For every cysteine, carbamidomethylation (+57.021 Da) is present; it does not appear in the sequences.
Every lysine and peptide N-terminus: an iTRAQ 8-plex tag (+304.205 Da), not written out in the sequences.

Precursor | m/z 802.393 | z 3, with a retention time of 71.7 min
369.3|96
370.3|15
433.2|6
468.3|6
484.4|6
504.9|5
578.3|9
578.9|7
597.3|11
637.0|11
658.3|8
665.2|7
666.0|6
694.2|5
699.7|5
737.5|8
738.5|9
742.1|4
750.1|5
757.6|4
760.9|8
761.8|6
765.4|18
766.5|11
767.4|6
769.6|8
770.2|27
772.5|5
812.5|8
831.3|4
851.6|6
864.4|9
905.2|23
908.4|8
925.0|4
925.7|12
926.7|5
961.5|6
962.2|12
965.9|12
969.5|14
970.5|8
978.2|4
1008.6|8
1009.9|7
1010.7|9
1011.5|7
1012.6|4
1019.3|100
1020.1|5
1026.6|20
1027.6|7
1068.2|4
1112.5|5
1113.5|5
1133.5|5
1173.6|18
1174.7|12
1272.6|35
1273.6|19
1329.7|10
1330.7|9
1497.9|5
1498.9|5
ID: YETNLTFVGCVGM[Dioxidation]LDPPR (very likely)
Mods: dioxidation on M13 | Elemental formula: C98[13C]7H165N26[15N]O33S2 | Intensity explained: 58% | Bonds covered: 8 of 17 | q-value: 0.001
Peak identities: {"369.3": "y3", "370.3": "y3 isotope", "468.3": "b1", "484.4": "y4", "597.3": "y5 or b2", "637.0": "b8++", "812.5": "b4", "905.2": "y16++ or b13++", "961.5": "b14++", "969.5": "y17++", "1008.6": "b6-H2O", "1019.3": "b15++", "1026.6": "b6", "1027.6": "b6 isotope", "1133.5": "y10", "1173.6": "b7", "1174.7": "b7 isotope", "1272.6": "b8", "1273.6": "b8 isotope", "1329.7": "b9", "1330.7": "b9 isotope"}

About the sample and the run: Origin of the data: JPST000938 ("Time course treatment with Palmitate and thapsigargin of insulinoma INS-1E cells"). The sample was obtained from Rattus rattus. Sample details: material: INS-1E insulinoma cells; strain: INS-1E. Protease: trypsin. The spectra come from LTQ Orbitrap Velos, and fragmentation was by CID. Fragment m/z values are accurate only to about 0.5.